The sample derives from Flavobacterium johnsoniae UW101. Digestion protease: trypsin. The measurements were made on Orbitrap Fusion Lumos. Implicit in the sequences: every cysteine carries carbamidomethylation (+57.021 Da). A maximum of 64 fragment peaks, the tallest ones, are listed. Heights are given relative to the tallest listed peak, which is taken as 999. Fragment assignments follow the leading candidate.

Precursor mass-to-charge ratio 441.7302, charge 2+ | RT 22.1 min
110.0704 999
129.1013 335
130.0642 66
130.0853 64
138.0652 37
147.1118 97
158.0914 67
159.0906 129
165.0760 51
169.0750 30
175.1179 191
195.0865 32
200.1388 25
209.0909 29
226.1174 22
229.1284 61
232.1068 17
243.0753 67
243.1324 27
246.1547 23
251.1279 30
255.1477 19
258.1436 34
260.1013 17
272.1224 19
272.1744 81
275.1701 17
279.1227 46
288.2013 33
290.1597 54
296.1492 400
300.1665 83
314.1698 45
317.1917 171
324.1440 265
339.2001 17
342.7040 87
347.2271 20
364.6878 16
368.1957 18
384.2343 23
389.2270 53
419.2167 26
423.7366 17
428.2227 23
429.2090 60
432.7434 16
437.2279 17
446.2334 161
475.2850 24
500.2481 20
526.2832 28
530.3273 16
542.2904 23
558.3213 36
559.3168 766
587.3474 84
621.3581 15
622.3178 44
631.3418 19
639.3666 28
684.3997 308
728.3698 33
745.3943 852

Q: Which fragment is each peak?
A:
y1+ 175.1179
y2+ 246.1547
y3+ 317.1917
y4+ 446.2334
y5+ 559.3168
y6+ 745.3943
b2+ 324.1440
b3+ 437.2279
y1-NH3+ 158.0914
y2-NH3+ 229.1284
y3-NH3+ 300.1665
y4-H2O+ 428.2227
y4-NH3+ 429.2090
y5-NH3+ 542.2904
y6-NH3+ 728.3698
y6-NH3++ 364.6878
b3-H2O+ 419.2167
a2+ 296.1492
int IE 243.1324
int EAA 272.1224
int IEA 314.1698
int WIEA 500.2481
immonium H 110.0704
immonium W 159.0906

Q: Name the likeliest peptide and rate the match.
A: HWIEAAR (secure, 99%)

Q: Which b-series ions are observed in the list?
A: b2 and b3.

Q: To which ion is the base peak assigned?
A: The annotation at m/z 110.0704 is immonium H, which stands for the immonium ion of histidine.